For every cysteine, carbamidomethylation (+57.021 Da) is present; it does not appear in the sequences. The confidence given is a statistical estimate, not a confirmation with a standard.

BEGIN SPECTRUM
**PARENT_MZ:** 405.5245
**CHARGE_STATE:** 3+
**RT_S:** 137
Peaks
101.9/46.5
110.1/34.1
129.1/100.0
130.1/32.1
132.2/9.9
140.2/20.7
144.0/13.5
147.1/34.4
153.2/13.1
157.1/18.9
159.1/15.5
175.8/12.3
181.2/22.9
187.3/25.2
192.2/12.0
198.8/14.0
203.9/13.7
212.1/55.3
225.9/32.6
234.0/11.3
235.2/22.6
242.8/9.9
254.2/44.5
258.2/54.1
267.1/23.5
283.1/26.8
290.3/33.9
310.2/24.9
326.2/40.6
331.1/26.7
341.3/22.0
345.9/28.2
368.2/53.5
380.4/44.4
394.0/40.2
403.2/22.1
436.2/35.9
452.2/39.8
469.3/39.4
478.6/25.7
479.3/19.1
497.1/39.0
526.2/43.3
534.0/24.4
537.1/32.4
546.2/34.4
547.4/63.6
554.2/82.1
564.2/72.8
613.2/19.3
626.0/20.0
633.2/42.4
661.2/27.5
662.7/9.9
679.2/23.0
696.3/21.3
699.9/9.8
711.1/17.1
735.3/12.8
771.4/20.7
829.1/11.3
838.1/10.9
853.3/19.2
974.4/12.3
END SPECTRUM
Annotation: {"a1": 129.1, "y1": 147.1, "b2": 254.2, "a3 or y4²⁺": 283.1, "b7²⁺": 326.2, "y5²⁺": 331.1, "b4": 368.2, "y3": 436.2, "b5": 497.1, "b6": 554.2, "y4": 564.2, "y5": 661.2}
Candidate: RPGGEGPQCEK
Confidence in the match: secure, 99%
Modified residues: only the fixed ones; Elemental formula: C48H79N17O18S; Precursor mass error: +0.6 ppm; Intensity explained: 31%; Bonds covered: 7 of 10; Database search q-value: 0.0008

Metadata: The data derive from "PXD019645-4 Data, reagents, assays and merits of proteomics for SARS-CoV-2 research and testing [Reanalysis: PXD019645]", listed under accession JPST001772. Proteolysis: trypsin. Acquired on Orbitrap Fusion Lumos. Low-resolution MS/MS; allow 0.5 m/z on fragment masses.